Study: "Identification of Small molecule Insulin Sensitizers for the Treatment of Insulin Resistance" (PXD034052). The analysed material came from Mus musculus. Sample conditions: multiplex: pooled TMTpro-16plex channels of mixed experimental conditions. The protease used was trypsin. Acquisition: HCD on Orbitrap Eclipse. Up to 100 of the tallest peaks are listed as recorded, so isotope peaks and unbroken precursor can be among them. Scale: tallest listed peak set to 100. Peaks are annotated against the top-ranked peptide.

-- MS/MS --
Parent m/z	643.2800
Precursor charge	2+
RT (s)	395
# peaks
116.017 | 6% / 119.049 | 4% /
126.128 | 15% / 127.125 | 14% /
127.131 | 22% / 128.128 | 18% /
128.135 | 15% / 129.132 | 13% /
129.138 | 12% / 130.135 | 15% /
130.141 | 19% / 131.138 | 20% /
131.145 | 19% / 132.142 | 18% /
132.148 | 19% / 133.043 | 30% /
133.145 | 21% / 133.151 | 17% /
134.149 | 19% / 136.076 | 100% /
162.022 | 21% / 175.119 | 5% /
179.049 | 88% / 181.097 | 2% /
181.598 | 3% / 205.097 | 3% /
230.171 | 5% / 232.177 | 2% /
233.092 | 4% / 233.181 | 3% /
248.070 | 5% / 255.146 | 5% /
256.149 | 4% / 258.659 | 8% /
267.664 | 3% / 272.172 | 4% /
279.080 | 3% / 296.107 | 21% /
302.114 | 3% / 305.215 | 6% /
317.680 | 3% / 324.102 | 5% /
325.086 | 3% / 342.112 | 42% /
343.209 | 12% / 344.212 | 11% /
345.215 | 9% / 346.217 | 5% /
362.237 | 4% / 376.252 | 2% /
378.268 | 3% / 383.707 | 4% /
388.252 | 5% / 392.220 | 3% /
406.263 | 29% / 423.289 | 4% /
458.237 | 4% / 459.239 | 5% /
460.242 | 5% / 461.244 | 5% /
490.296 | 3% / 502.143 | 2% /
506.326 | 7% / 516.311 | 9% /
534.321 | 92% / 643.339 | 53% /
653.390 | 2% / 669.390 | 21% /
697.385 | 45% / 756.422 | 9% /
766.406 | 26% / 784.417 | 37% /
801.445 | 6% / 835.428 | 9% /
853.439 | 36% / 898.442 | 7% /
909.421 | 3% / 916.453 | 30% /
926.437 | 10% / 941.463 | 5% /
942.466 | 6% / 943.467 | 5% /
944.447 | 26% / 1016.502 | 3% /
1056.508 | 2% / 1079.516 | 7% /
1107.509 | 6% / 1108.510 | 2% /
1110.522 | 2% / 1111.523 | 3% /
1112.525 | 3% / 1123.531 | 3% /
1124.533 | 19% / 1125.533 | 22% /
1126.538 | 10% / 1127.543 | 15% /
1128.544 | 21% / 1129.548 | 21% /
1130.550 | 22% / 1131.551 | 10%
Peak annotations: y1 +C[Carbamidomethyl] (179.049); y2 +Y (342.112); y3 +C[Carbamidomethyl] (502.143); b1 +[TMTpro]-T (406.263); b2 +Q (534.321); b3 +Y (697.385); b4 +S (784.417); b5 +C[Carbamidomethyl] (944.447); b6 +Y (1107.509); y2-H2O (324.102); b2-H2O (516.311); b4-H2O (766.406); b5-H2O (926.437); a1 (378.268); a2 (506.326); a3 (669.390); a4 (756.422); a5 (916.453); a6 (1079.516); int(SC[Carbamidomethyl]) (248.070); imm(C(cam)) (133.043); imm(Y) (136.076); cleaved tag (305.215); reporter ion (126.128); reporter ion (127.125); reporter ion (127.131); reporter ion (128.128); reporter ion (128.135); reporter ion (129.132); reporter ion (129.138); reporter ion (130.135); reporter ion (130.141); reporter ion (131.138); reporter ion (131.145); reporter ion (132.142); reporter ion (132.148); reporter ion (133.145); reporter ion (133.151); reporter ion (134.149); b6 13C (1108.510)
Call: [TMTpro]-TQYSC[Carbamidomethyl]YC[Carbamidomethyl]
Estimated confidence: 99%
Mass error: +1.2 ppm
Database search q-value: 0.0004
Organism: Mus musculus
Neutral mass: 1284.545 Da
Specificity: one end was not made by the enzyme